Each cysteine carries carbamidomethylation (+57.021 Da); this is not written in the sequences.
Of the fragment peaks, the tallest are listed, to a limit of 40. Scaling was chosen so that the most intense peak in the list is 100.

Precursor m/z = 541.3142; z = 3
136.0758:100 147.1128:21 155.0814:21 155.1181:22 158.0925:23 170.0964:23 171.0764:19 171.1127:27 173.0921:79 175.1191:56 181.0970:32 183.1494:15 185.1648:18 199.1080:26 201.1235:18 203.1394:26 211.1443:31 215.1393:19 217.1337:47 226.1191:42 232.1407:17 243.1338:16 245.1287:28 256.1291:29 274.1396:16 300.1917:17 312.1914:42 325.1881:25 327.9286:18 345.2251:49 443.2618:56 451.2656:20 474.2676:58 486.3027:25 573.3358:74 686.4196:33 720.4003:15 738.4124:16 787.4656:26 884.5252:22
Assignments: y1 175.1191 | y2 232.1407 | y3 345.2251 | y4 474.2676 | y5 573.3358 | y6 686.4196 | y7 787.4656 | y8 884.5252 | b1 155.1181 | b4 451.2656 | b7 738.4124 | y1-NH3 158.0925 | b4-H2O++ 217.1337 | b7-H2O 720.4003 | int PTL 312.1914 | int PQV 325.1881
Ranking:
#1 [Delta:H(2)C(2)]-KAPQVSTPTLVEIGR: fairly confident
Monoisotopic mass: 1620.9199 Da
Error: +0.5 ppm
Backbone bonds with an ion: 10 of 14
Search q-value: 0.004
Observed mass: 1620.921 Da
Order taken from the database: A2-Q4, V5-T7

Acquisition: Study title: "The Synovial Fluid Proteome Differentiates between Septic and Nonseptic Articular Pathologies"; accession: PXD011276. Organism(s): Equus caballus. Experimental condition: material: synovial fluid; health: osteoarthritis; extract: ProteoMiner low-abundance protein enrichment, on-bead tryptic digest. The proteins underwent trypsin digestion. The mass spectrometer was Q Exactive.